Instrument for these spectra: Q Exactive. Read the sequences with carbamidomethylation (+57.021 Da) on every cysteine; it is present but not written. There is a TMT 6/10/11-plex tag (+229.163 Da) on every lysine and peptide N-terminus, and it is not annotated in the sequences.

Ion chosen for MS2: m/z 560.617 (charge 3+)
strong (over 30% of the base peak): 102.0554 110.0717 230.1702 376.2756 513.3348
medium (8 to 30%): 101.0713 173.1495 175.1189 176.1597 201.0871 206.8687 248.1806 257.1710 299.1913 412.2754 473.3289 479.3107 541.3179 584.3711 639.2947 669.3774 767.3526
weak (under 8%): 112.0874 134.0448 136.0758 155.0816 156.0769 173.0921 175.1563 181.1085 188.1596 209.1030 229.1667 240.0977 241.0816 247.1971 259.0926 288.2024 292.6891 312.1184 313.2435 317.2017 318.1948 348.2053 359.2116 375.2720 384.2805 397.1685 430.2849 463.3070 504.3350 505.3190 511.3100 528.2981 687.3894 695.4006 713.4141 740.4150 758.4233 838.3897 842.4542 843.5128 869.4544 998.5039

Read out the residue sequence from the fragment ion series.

Since the precursor at m/z 560.617 has charge 3+, its neutral mass is 1678.829 Da.

The y series goes from the C-terminus, and its starting value is water plus a proton (19.018):
y1 376.2756: +357.2578 = K(+229.16)
y2 513.3348: +137.0592 = H
y3 584.3711: +71.0363 = A
y4 713.4141: +129.0430 = E
y5 842.4542: +129.0401 = E
Remaining mass between the last y ion and MH+: 837.38 = an open gap

Reading the b ions from the N-terminus, with a proton (1.007) as the start:
b1 397.1685: +396.1612 = S(+79.97) with the terminal +229.16
b3 639.2947: +242.1262 = a gap (could be E + L/I, in either order)
b4 767.3526: +128.0579 = Q
b5 838.3897: +71.0371 = A

Result: S(+79.97)[gap 242.1262]QAEEAHK, incomplete where a mass is shown.

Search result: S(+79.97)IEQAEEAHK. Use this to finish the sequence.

- IE: calculated 242.127, observed 242.1262
The whole peptide comes to 1678.833 Da, against 1678.829 measured.

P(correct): 99%
Peak assignments: 376.2756 y1, 230.1702 whole tag, 110.0717 Imm-H, 513.3348 y2, 102.0554 Imm-E, 257.1710 y2++, 412.2754 b2-H3PO4, 584.3711 y3, 767.3526 b4, 201.0871 internal-AE, 541.3179 b3-H3PO4, 639.2947 b3, 101.0713 Imm-Q, 669.3774 b4-H3PO4, 241.0816 internal-EE-H2O, 292.6891 y3++, 713.4141 y4, 209.1030 internal-AH, 259.0926 internal-EE, 869.4544 b6-H3PO4, 838.3897 b5, 740.4150 b5-H3PO4, 397.1685 b1, 173.0921 internal-AE-CO, 348.2053 y4-H2O++, 181.1085 internal-AH-CO, 695.4006 y4-H2O, 842.4542 y5, 998.5039 b7-H3PO4